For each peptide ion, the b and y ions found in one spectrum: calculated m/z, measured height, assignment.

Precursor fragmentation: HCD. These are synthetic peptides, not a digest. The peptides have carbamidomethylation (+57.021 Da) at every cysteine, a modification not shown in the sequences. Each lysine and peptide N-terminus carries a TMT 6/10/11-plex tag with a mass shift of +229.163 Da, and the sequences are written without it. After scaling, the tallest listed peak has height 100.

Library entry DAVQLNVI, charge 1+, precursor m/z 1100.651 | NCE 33
345.197 24 b1
416.234 42 b2
515.303 65 b3
643.361 100 b4
756.445 46 b5
870.488 70 b6
969.557 29 b7

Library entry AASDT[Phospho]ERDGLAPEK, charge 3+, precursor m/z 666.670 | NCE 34
301.207 15 b1
301.689 19 y3++
372.244 8 b2
376.276 41 y1
459.276 6 b3
505.318 18 y2
520.734 12 b7++
557.825 33 y8++
574.303 42 b4
578.248 4 b8++
602.371 67 y3
622.346 100 y9++
673.408 23 y4
698.819 6 b11++
712.853 4 y10++
843.514 17 y6
958.541 10 y7

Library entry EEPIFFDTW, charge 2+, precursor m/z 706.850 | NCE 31
205.097 40 y1
306.145 25 y2
359.213 8 b1
488.255 43 b2
585.308 14 b3
698.392 100 b4
845.461 99 b5
992.529 27 b6
1107.556 64 b7
1208.604 15 b8